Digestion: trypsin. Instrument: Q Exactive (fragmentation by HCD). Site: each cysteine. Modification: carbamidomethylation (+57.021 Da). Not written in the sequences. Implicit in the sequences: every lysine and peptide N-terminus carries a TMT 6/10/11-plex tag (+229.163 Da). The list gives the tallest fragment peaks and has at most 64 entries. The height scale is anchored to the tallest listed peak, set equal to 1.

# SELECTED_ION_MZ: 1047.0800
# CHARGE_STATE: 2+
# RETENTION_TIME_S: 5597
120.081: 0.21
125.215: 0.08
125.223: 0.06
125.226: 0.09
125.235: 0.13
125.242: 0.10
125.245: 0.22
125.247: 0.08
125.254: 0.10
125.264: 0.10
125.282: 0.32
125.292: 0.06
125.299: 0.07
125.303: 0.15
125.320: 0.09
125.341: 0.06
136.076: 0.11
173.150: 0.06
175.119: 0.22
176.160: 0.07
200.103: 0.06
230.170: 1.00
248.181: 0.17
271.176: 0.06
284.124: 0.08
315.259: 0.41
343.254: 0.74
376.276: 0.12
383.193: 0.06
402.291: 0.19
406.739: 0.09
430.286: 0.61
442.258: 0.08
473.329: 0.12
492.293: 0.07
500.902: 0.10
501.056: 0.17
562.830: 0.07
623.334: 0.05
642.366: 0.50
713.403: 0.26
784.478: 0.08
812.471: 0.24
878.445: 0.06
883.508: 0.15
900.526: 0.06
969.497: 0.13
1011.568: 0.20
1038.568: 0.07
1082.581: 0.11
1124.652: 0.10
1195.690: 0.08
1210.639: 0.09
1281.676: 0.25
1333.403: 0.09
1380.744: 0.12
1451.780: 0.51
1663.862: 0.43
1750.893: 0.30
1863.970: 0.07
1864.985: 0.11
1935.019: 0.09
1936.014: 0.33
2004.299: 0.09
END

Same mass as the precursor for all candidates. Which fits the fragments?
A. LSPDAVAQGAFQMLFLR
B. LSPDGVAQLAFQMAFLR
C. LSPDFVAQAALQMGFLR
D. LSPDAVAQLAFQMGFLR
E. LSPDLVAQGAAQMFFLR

The answer is D. Per candidate, the matched b and y ions number 15 for A, 7 for B, 9 for C, 20 for D and 8 for E.

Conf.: fairly high
Ions assigned: 120.081: immonium F, 175.119: y1, 200.103: AQ internal, 230.170: whole tag, 271.176: y2-NH3, 284.124: PDA internal, 315.259: a1, 343.254: b1, 383.193: PDAV internal, 402.291: a2, 430.286: b2, 492.293: y4, 623.334: y5, 642.366: b4, 713.403: b5, 784.478: a6, 812.471: b6, 883.508: b7, 969.497: y8, 1011.568: b8, 1038.568: precursor-NH3++, 1082.581: y9, 1124.652: b9, 1195.690: b10, 1210.639: y10, 1281.676: y11, 1380.744: y12, 1451.780: y13, 1663.862: y15, 1750.893: y16